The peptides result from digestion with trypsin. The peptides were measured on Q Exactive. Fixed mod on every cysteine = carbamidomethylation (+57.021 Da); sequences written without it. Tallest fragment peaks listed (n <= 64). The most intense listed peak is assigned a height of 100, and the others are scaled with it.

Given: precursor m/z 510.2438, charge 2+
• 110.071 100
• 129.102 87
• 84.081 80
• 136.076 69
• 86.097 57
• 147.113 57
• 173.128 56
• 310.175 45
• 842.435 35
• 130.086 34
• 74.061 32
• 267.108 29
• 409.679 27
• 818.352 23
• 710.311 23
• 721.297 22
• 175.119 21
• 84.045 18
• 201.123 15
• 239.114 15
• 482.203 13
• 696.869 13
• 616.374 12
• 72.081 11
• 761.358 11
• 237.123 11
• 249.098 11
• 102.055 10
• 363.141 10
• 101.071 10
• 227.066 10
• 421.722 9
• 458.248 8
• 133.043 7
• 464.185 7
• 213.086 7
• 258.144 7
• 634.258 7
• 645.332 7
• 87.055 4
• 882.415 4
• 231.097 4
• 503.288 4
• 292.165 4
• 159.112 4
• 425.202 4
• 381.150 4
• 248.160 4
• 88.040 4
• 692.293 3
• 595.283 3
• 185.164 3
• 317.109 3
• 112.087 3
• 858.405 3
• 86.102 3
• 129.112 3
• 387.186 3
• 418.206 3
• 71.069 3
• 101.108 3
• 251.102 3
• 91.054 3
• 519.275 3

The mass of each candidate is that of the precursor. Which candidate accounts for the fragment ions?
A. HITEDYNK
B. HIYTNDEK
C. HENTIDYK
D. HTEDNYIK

C

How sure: 99%
Interpreted peaks:
110.07	imm. H
129.10	y1-H2O
84.08	imm. K-NH3
136.08	imm. Y
86.10	imm. L/I
147.11	y1
310.18	y2
130.09	y1-NH3
74.06	imm. T
267.11	b2
710.31	b6
84.05	imm. E-H2O
239.11	a2
482.20	b4
249.10	b2-H2O
102.06	imm. E
363.14	b3-H2O
464.19	b4-H2O
87.06	imm. N
882.42	y7
292.17	y2-H2O
425.20	y3
381.15	b3
88.04	imm. D
692.29	b6-H2O
595.28	b5
101.11	imm. K